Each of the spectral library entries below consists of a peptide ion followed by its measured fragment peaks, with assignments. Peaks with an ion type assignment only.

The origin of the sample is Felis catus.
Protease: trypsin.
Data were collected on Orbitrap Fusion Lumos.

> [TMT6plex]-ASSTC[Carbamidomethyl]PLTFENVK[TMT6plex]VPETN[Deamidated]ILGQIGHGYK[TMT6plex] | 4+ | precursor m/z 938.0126
997.547|100 b14^2 M+1
596.361|82 y3
790.441|73 y5
997.045|64 b14^2
947.511|53 b13^2
736.351|53 b5
1218.142|48 b18^2
230.170|46 cleaved tag
1088.603|33 y8
367.214|29 y4^2
933.759|28 parent-NH3^4
933.514|27 parent-H2O^4
903.523|24 y6
539.339|22 y2
733.420|20 y4
946.490|19 b7
376.277|19 y1
1274.684|18 b19^2
1423.766|17 b22^2
110.071|15 immonium H
1331.222|14 b20^2
1201.682|14 y9
1359.729|14 b21^2
1107.154|12 y16^2
544.806|12 y8^2
1209.139|11 b18-H2O^2
878.984|10 y14^2
312.192|10 internal PLT
452.264|9 y6^2
708.354|9 a5
195.088|9 internal GH
395.724|9 y5^2
576.318|9 b4
120.080|9 immonium F
457.333|9 internal VK[TMT6plex]
294.181|8 internal PLT-H2O
571.377|8 internal NVK[TMT6plex]
136.076|7 immonium Y
328.150|6 internal PET
227.102|6 internal PE
133.042|6 immonium C(cam)
301.208|6 b1
Confidence in the match: very likely, 85%

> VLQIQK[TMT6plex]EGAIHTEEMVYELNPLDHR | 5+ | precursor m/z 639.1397
312.178|100 y2
637.342|89 y5
136.075|65 immonium Y
185.164|44 a2
751.384|39 y6
175.119|27 y1
230.170|22 cleaved tag
969.022|20 b15^2
319.175|20 y5^2
903.500|20 b14^2
1019.057|20 b16^2 M+1
101.071|18 immonium Q
110.071|16 immonium H
427.206|16 y3
341.219|16 b3
864.465|16 y7
1018.551|13 b16^2
242.149|12 internal LQ
993.517|11 y8
213.160|10 b2
102.055|9 immonium E
540.290|9 y4
960.503|8 b15-NH3^2
734.355|8 y6-NH3
1156.572|7 y9
Confidence in the match: near certain, 99%